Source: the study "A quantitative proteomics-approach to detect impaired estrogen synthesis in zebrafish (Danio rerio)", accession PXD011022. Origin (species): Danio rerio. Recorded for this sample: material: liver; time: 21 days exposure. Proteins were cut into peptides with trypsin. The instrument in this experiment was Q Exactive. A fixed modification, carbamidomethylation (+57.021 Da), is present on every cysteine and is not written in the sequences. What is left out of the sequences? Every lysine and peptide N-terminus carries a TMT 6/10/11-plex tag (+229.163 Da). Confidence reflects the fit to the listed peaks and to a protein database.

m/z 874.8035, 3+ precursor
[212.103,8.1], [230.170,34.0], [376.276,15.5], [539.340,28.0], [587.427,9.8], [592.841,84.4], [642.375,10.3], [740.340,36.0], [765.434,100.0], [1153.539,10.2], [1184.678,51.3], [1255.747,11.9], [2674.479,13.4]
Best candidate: KYVYGDVPNTFDPEYK
Confidence in the match: very likely, 90%
Other candidates: nothing close
Elemental formula: C115[13C]12H187N22[15N]3O34; Monoisotopic mass: 2621.3986 Da; Backbone bonds with an ion: 6 of 15; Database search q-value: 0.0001; From protein: Cytochrome c oxidase subunit 4 (cox4i1, Q6TNV0); Taxon: Danio rerio; Precursor neutral mass: 2621.389 Da; Order not fixed by the main ion series: Y2-D6, P8-D12, P13-E14
Ion assignments:
[212.103,8.1] (PN internal), [230.170,34.0] (cleaved tag), [376.276,15.5] (y1), [539.340,28.0] (y2), [587.427,9.8] (b1), [592.841,84.4] (b6^2), [642.375,10.3] (b7^2), [740.340,36.0] (n/a), [765.434,100.0] (y4), [1153.539,10.2] (n/a), [1184.678,51.3] (b6), [1255.747,11.9] (n/a), [2674.479,13.4] (n/a)